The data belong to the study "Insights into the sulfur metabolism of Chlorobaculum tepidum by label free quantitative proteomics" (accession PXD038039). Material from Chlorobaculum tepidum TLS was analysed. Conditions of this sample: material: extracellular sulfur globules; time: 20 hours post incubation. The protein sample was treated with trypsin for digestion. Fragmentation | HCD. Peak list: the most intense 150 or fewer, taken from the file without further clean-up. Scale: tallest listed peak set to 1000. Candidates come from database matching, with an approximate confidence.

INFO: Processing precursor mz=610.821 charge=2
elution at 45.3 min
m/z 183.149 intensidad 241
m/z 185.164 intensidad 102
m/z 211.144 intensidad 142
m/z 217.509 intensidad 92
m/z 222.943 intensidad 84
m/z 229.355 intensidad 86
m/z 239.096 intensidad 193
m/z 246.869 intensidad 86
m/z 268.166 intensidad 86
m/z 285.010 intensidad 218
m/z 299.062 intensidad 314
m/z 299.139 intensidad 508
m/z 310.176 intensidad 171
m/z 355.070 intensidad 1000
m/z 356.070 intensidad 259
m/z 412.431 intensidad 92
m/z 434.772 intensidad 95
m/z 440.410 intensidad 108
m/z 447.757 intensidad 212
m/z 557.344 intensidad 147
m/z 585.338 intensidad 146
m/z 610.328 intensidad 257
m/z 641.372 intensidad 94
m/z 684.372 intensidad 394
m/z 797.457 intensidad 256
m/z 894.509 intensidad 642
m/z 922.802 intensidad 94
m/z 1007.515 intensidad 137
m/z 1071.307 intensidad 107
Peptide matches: {"YYPLGFGIYK": "highly likely"}
Formula: C63H85N11O14
Intensity explained: 38%
Bonds covered: 4 of 9
Protein's organism: Chlorobaculum tepidum
Neutral mass: 1219.627 Da
Order not shown by the fragments: G5-I8, Y9-K10
Interpreted peaks: 310.176 [y(2)] | 684.372 [y(6)] | 797.457 [y(7)] | 894.509 [y(8)] | 447.757 [y(8)²⁺] | 299.139 [a(2)] | 268.166 [internal PLG] | 585.338 [internal PLGFGI]